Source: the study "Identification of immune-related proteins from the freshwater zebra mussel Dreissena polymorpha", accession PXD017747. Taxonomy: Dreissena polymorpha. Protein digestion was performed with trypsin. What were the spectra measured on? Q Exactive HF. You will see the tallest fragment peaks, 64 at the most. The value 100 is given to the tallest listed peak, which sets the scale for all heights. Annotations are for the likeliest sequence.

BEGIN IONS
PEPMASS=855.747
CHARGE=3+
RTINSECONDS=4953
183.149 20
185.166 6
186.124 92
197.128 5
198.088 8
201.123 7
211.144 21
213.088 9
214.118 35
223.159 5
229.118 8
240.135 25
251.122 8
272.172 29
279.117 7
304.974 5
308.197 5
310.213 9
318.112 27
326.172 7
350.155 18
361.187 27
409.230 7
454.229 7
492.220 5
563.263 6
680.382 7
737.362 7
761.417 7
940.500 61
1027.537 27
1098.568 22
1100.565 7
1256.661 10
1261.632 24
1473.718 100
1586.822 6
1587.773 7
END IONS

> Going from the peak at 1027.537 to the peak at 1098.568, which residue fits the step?
The separation is 71.031, consistent with alanine (A) at residue mass 71.037.

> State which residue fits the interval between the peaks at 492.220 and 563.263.
gap=71.043; residue=alanine (A); residue mass=71.037

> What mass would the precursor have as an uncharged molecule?
The value is 2564.219 Da, the product of (m/z − 1.00728) and 3.

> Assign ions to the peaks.
272.172: y2 +PR | 409.230: y3 +H | 680.382: y6 +GTI | 940.500: y8 +PY | 1027.537: y9 +S | 1098.568: y10 +A | 1261.632: y11 +Y | 1473.718: y13 +PD | 737.362: y13²⁺ | 214.118: b2 +NV | 361.187: b3 +F | 492.220: b4 +M | 563.263: b5 +A | 186.124: a2 | 183.149: int. LP-CO | 201.123: int. DL-CO | 211.144: int. LP | 213.088: int. PD | 229.118: int. DL | 251.122: int. FM-CO | 279.117: int. FM | 318.112: int. AMD | 326.172: int. DLP | 350.155: int. FMA

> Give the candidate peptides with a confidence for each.
NVFMAVAMDLPDYASPYGTIHPR - 0.99

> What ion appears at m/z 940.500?
The ion y8 accounts for m/z 940.500: the last 8 residues (PYGTIHPR), charge 1+.

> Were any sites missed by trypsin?
None were missed.

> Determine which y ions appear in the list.
y2, y3, y6, y8, y9, y10, y11 and y13.

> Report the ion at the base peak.
The ion observed at m/z 1473.718 is y13. It represents the last 13 residues (PDYASPYGTIHPR), charge 1+.